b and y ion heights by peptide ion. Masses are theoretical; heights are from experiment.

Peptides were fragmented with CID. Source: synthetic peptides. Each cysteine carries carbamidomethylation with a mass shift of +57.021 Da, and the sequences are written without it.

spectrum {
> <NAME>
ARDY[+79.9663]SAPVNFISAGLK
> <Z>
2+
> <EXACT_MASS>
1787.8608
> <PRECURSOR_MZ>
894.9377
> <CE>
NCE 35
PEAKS
260.197,0.03 <y2>
317.218,0.17 <y3>
343.172,0.09 <b3>
388.255,0.19 <y4>
425.245,0.01 <y8²⁺>
470.700,0.03 <b8²⁺>
474.779,0.01 <y9²⁺>
475.287,0.59 <y5>
523.306,0.02 <y10²⁺>
527.721,0.08 <b9²⁺>
558.824,0.03 <y11²⁺>
586.202,0.07 <b4>
588.372,0.30 <y6>
601.255,0.46 <b10²⁺>
602.340,0.02 <y12²⁺>
657.798,0.06 <b11²⁺>
673.234,0.11 <b5>
701.314,0.10 <b12²⁺>
723.855,0.02 <y13²⁺>
735.440,0.29 <y7>
736.832,0.07 <b13²⁺>
744.271,0.91 <b6>
765.343,0.25 <b14²⁺>
781.369,0.06 <y14²⁺>
821.885,0.08 <b15²⁺>
841.324,0.09 <b7>
849.483,0.39 <y8>
859.419,0.14 <y15²⁺>
940.392,0.49 <b8>
948.551,0.05 <y9>
1045.604,1.00 <y10>
1054.435,0.52 <b9>
1116.641,0.17 <y11>
1201.504,0.53 <b10>
1203.673,0.11 <y12>
1314.588,0.81 <b11>
1401.620,0.05 <b12>
1446.703,0.18 <y13>
1472.657,0.13 <b13>
1529.678,0.24 <b14>
1561.730,0.22 <y14>
1642.762,0.27 <b15>
}

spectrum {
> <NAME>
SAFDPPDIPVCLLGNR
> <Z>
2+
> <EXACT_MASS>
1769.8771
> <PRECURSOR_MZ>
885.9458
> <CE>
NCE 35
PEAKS
346.183,0.01 <y3>
627.337,0.01 <y11²⁺>
675.864,1.00 <y12²⁺>
730.304,0.01 <b7>
732.382,0.03 <y6>
733.377,0.08 <y13²⁺>
806.911,0.03 <y14²⁺>
843.388,0.17 <b8>
928.503,0.25 <y8>
1039.510,0.02 <b10>
1041.587,0.04 <y9>
1253.667,0.04 <y11>
1350.720,0.06 <y12>
1425.708,0.02 <b13>
}

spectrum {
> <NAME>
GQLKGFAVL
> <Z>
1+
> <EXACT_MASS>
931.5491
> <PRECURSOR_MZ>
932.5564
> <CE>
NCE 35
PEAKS
299.171,0.03 <b3>
427.266,0.02 <b4>
484.288,0.04 <b5>
631.356,0.19 <b6>
634.392,0.10 <y6>
702.393,0.31 <b7>
747.476,0.08 <y7>
801.462,1.00 <b8>
}

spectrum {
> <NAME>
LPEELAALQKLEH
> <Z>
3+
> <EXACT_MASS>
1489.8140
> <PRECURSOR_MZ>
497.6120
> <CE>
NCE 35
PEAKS
156.077,0.03 <y1>
211.144,0.03 <b2>
384.224,0.06 <y6²⁺>
398.203,0.06 <y3>
419.743,0.09 <y7²⁺>
455.261,0.09 <y8²⁺>
469.229,0.12 <b4>
511.803,0.09 <y9²⁺>
526.298,0.06 <y4>
576.325,0.09 <y10²⁺>
640.846,0.36 <y11²⁺>
654.357,0.06 <y5>
668.380,0.03 <b12²⁺>
689.372,1.00 <y12²⁺>
724.388,0.06 <b7>
767.441,0.03 <y6>
}

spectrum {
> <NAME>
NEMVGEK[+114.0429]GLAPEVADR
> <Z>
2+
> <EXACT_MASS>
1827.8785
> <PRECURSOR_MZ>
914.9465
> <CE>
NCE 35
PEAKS
361.183,0.07 <y3>
375.133,0.15 <b3>
460.251,0.06 <y4>
474.202,0.06 <b4>
531.223,0.01 <b5>
572.277,0.01 <b10²⁺>
585.317,0.04 <y10²⁺>
589.294,0.03 <y5>
649.839,0.02 <y11²⁺>
660.266,0.07 <b6>
678.349,0.07 <y12²⁺>
685.324,0.03 <b12²⁺>
686.347,1.00 <y6>
727.884,0.09 <y13²⁺>
734.859,0.01 <b13²⁺>
757.384,0.58 <y7>
770.377,0.05 <b14²⁺>
793.404,0.14 <y14²⁺>
827.891,0.04 <b15²⁺>
857.925,0.32 <y15²⁺>
870.468,0.12 <y8>
902.404,0.09 <b7>
927.489,0.35 <y9>
959.425,0.03 <b8>
1072.509,0.20 <b9>
1143.546,0.41 <b10>
1169.627,0.16 <y10>
1298.670,0.05 <y11>
1355.691,0.29 <y12>
1369.642,0.03 <b12>
1454.760,0.06 <y13>
1468.710,0.06 <b13>
1539.747,0.03 <b14>
1585.800,0.01 <y14>
1654.774,0.04 <b15>
}

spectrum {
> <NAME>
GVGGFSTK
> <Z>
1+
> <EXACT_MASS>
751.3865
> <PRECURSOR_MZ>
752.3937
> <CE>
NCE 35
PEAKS
248.160,0.07 <y2>
271.140,0.02 <b4>
335.193,0.31 <y3>
418.208,0.09 <b5>
482.261,0.17 <y4>
505.241,0.14 <b6>
539.282,0.23 <y5>
596.304,1.00 <y6>
606.288,0.11 <b7>
695.372,0.11 <y7>
}

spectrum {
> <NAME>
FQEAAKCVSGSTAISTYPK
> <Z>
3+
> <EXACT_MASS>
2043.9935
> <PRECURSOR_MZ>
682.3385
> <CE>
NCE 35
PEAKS
244.166,0.14 <y2>
276.134,0.19 <b2>
338.177,0.01 <b6²⁺>
390.219,0.03 <y7²⁺>
405.177,0.07 <b3>
407.229,0.29 <y3>
418.192,0.04 <b7²⁺>
440.742,0.05 <y8²⁺>
467.726,0.14 <b8²⁺>
476.214,0.07 <b4>
484.258,0.04 <y9²⁺>
508.277,0.22 <y4>
511.242,0.19 <b9²⁺>
512.769,0.06 <y10²⁺>
539.753,0.10 <b10²⁺>
547.251,0.18 <b5>
556.285,0.07 <y11²⁺>
583.269,0.19 <b11²⁺>
595.309,0.62 <y5>
605.819,0.05 <y12²⁺>
633.793,0.28 <b12²⁺>
669.311,0.44 <b13²⁺>
675.346,0.08 <b6>
708.393,1.00 <y6>
725.853,0.41 <b14²⁺>
749.882,0.12 <y14²⁺>
769.369,0.19 <b15²⁺>
779.430,0.66 <y7>
785.401,0.15 <y15²⁺>
819.893,0.14 <b16²⁺>
820.919,0.29 <y16²⁺>
835.377,0.07 <b7>
880.477,0.26 <y8>
885.441,0.91 <y17²⁺>
901.425,0.28 <b17²⁺>
934.445,0.09 <b8>
949.470,0.08 <y18²⁺>
967.509,0.10 <y9>
1021.477,0.07 <b9>
1024.531,0.22 <y10>
1078.499,0.04 <b10>
1111.563,0.14 <y11>
1165.531,0.03 <b11>
1210.631,0.02 <y12>
}

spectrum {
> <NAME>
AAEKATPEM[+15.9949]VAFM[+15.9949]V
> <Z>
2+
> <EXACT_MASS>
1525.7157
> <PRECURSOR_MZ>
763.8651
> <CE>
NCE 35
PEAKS
265.122,0.12 <y2>
272.124,0.01 <b3>
400.219,0.03 <b4>
412.190,0.20 <y3>
471.256,0.08 <b5>
473.221,0.02 <b9²⁺>
483.227,0.11 <y4>
558.274,0.06 <b11²⁺>
572.304,0.76 <b6>
582.296,0.09 <y5>
628.307,0.03 <y11²⁺>
631.808,0.14 <b12²⁺>
669.357,0.05 <b7>
692.828,0.07 <y12²⁺>
705.326,1.00 <b13²⁺>
728.347,0.04 <y13²⁺>
729.331,0.08 <y6>
798.399,0.05 <b8>
858.374,0.03 <y7>
945.435,0.09 <b9>
955.426,1.00 <y8>
1044.503,0.32 <b10>
1056.474,0.10 <y9>
1115.540,0.41 <b11>
1127.511,0.04 <y10>
1262.609,0.34 <b12>
}

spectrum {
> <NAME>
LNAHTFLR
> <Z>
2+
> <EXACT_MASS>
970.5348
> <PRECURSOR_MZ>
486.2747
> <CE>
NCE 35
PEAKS
175.119,0.36 <y1>
228.134,0.39 <b2>
288.203,0.14 <y2>
299.171,0.17 <b3>
337.193,0.58 <y5²⁺>
342.677,0.06 <b6²⁺>
372.711,0.83 <y6²⁺>
399.219,0.06 <b7²⁺>
429.733,1.00 <y7²⁺>
435.271,0.83 <y3>
436.230,0.33 <b4>
536.319,0.94 <y4>
537.278,0.33 <b5>
673.378,0.78 <y5>
684.346,0.08 <b6>
744.415,0.64 <y6>
797.430,0.19 <b7>
858.458,0.06 <y7>
}

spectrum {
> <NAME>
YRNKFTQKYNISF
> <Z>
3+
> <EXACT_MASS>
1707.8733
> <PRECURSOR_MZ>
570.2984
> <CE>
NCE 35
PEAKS
166.086,0.06 <y1>
253.118,0.26 <y2>
320.172,0.01 <b2>
355.193,0.10 <b5²⁺>
405.716,0.04 <b6²⁺>
434.215,0.01 <b3>
450.235,0.01 <y7²⁺>
469.746,0.07 <b7²⁺>
480.245,0.29 <y4>
500.759,0.28 <y8²⁺>
533.793,0.12 <b8²⁺>
562.310,0.13 <b4>
615.325,0.09 <b9²⁺>
638.340,0.03 <y10²⁺>
643.309,0.01 <y5>
672.346,0.26 <b10²⁺>
695.362,0.06 <y11²⁺>
709.378,0.06 <b5>
728.888,1.00 <b11²⁺>
771.404,0.06 <y6>
772.404,0.68 <b12²⁺>
773.412,0.97 <y12²⁺>
810.426,0.01 <b6>
899.462,0.03 <y7>
938.484,0.04 <b7>
1000.510,0.03 <y8>
}

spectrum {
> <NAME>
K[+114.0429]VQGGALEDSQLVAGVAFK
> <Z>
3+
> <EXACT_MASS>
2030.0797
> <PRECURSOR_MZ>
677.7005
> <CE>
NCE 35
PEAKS
261.158,0.01 <y5²⁺>
294.181,0.16 <y2>
296.676,0.02 <y6²⁺>
328.180,0.01 <b6²⁺>
342.214,0.19 <b2>
365.218,0.48 <y3>
384.722,0.02 <b7²⁺>
402.753,0.02 <y8²⁺>
449.243,0.07 <b8²⁺>
464.287,0.19 <y4>
466.782,0.02 <y9²⁺>
470.272,0.14 <b3>
506.757,0.09 <b9²⁺>
510.298,0.06 <y10²⁺>
521.308,0.96 <y5>
527.294,0.05 <b4>
550.273,0.17 <b10²⁺>
567.811,0.04 <y11²⁺>
584.315,0.07 <b5>
592.345,0.83 <y6>
614.302,0.45 <b11²⁺>
632.333,0.10 <y12²⁺>
655.352,0.20 <b6>
670.844,0.04 <b12²⁺>
688.875,0.03 <y13²⁺>
691.414,1.00 <y7>
720.378,0.51 <b13²⁺>
724.393,0.02 <y14²⁺>
752.904,0.03 <y15²⁺>
755.897,0.74 <b14²⁺>
768.436,0.17 <b7>
781.415,0.07 <y16²⁺>
784.407,0.33 <b15²⁺>
804.498,0.51 <y8>
833.942,0.51 <b16²⁺>
845.444,0.29 <y17²⁺>
869.460,0.33 <b17²⁺>
894.978,0.09 <y18²⁺>
897.479,0.12 <b8>
932.556,0.12 <y9>
942.994,0.23 <b18²⁺>
1012.506,0.08 <b9>
1019.588,0.05 <y10>
1099.538,0.07 <b10>
1134.615,0.05 <y11>
1227.596,0.03 <b11>
1263.658,0.03 <y12>
}

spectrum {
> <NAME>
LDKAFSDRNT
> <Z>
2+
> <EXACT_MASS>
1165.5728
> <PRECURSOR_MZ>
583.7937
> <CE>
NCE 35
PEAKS
229.118,0.02 <b2>
288.163,0.01 <b5²⁺>
296.638,0.03 <y5²⁺>
331.679,0.01 <b6²⁺>
357.213,0.07 <b3>
370.172,0.02 <y6²⁺>
390.210,0.14 <y3>
405.691,0.07 <y7²⁺>
428.250,0.25 <b4>
467.243,0.13 <b8²⁺>
469.738,0.78 <y8²⁺>
505.237,0.14 <y4>
524.265,1.00 <b9²⁺>
527.252,0.22 <y9²⁺>
575.319,0.94 <b5>
592.269,0.21 <y5>
662.351,0.06 <b6>
739.337,0.55 <y6>
777.378,0.19 <b7>
810.374,0.50 <y7>
933.479,0.06 <b8>
938.469,0.04 <y8>
1047.522,0.06 <b9>
}

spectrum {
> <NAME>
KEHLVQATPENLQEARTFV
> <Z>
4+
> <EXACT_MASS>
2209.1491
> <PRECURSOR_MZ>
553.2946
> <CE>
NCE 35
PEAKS
258.145,0.01 <b2>
265.155,0.02 <y2>
304.182,0.01 <b5²⁺>
361.695,0.01 <y6²⁺>
366.202,0.02 <y3>
403.730,0.01 <b7²⁺>
425.725,0.07 <y7²⁺>
454.253,0.48 <b8²⁺>
482.267,0.04 <y8²⁺>
496.932,0.13 <b13³⁺>
502.780,0.01 <b9²⁺>
508.288,0.04 <b4>
522.303,0.07 <y4>
539.288,0.03 <y9²⁺>
539.946,0.24 <b14³⁺>
563.625,0.03 <b15³⁺>
567.301,0.10 <b10²⁺>
593.341,0.15 <y5>
607.356,0.02 <b5>
615.659,0.21 <b16³⁺>
624.323,0.48 <b11²⁺>
649.341,0.63 <b17³⁺>
651.678,0.02 <y17³⁺>
652.336,0.02 <y11²⁺>
680.865,0.17 <b12²⁺>
694.692,0.02 <y18³⁺>
698.364,1.00 <b18³⁺>
722.383,0.30 <y6>
735.415,0.02 <b6>
738.378,0.02 <y13²⁺>
744.894,0.07 <b13²⁺>
809.415,0.03 <b14²⁺>
850.442,0.13 <y7>
851.942,0.06 <y15²⁺>
907.500,0.02 <b8>
908.484,0.01 <y16²⁺>
973.508,0.06 <b17²⁺>
977.013,0.05 <y17²⁺>
}